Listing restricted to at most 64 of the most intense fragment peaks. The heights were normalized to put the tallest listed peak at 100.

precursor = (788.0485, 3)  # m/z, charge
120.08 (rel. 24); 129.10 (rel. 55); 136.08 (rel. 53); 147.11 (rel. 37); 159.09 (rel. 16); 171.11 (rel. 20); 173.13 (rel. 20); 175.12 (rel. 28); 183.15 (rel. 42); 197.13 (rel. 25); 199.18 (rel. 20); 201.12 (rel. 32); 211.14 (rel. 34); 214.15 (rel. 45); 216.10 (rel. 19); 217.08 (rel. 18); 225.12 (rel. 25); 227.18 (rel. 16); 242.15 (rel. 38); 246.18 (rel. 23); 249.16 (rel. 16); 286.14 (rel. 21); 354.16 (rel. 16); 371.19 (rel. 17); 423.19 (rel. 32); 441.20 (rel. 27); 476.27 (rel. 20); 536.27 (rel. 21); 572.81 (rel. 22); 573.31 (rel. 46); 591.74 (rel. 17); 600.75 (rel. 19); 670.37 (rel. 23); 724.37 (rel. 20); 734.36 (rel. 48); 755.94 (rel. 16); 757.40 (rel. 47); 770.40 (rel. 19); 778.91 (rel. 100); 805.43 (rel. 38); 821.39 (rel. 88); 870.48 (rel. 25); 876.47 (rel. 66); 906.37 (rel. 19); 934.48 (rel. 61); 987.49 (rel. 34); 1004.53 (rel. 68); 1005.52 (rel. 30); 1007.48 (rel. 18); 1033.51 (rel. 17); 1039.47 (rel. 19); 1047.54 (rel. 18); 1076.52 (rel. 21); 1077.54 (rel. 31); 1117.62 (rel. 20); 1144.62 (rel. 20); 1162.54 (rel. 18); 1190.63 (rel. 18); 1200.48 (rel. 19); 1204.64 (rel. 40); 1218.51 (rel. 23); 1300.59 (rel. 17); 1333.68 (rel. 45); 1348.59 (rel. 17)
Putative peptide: (-17.03)-QEWQGM(+15.99)KETTPIISGGM(+15.99)NALR
Probability: 0.90
Not ruled out: none
Modifications: cyclisation to pyroglutamate on the N-terminus, oxidation on M6 and oxidation on M17 | Formula: C100H160N28O34S2 | Backbone bonds with an ion: 5 of 20 | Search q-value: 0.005 | Precursor neutral mass: 2361.124 Da
Fragment matches:
y8+: 821.39
y9+: 934.48
y7+: 734.36
y8-CH4SO+: 757.40
y1+: 175.12
y9-CH4SO+: 870.48
y7-CH4SO+: 670.37
b10+: 1218.51
y11++: 572.81
y11+: 1144.62
b10-H2O++: 600.75
immonium W: 159.09

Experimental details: Enzymatic digestion was performed using trypsin. Frag. method: HCD.